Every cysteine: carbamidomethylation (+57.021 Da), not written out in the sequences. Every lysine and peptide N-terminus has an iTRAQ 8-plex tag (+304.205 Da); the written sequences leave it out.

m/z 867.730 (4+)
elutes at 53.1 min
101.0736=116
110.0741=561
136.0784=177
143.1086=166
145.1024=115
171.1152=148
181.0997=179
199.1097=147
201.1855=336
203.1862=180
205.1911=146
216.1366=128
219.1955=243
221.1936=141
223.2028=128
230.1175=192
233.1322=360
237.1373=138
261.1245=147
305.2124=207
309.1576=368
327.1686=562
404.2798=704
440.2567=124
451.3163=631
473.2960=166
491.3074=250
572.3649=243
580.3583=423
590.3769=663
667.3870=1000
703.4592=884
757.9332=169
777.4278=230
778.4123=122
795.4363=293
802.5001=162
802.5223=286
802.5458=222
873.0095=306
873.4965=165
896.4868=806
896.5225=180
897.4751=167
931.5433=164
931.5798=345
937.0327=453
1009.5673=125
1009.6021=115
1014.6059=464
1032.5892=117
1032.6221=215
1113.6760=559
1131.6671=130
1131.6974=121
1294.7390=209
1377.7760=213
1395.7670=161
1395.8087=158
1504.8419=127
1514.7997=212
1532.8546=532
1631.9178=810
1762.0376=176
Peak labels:
y(3)	667.3870
b(4)	703.4592
b(12)	1631.9178
y(5)	896.4868
b(1)	404.2798
b(3)	590.3769
y(1)	451.3163
immonium H	110.0741
b(8)-18	1113.6760
b(11)	1532.8546
b(7)-18	1014.6059
b(14)(2+)	937.0327
y(2)	580.3583
b(6)	931.5798
b(13)(2+)	873.0095
y(4)	795.4363
b(5)	802.5223
b(2)	491.3074
b(3)-18	572.3649
y(4)-18	777.4278
b(7)	1032.6221
b(10)-18	1377.7760
b(9)	1294.7390
intact tag	305.2124
immonium Y	136.0784
b(11)-18(2+)	757.9332
b(2)-18	473.2960
b(10)	1395.8087
y(6)	1009.5673
y(4)-17	778.4123
b(8)	1131.6974
Possible sequences:
1) VSVIVETVYTHVLQPYPTQITQSEK 99%
Monoisotopic mass: 3466.9173 Da; Intensity explained: 67%; Bond coverage: 20 of 24; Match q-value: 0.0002; Source protein: Dolichyl-diphosphooligosaccharide--protein glycosyltransferase subunit 1 (RPN1, A0ABI7X044); Protein positions: 127-151; Taxon: Felis catus; Measured neutral mass: 3466.891 Da; Order not fixed by the main ion series: P15-Q19

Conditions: The sample was prepared from Felis catus. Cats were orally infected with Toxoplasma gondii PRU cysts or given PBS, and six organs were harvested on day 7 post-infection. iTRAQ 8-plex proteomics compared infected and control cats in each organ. Sample details: time: 7 days post-infection. Protease for the digest: trypsin. The data come from TripleTOF 5600.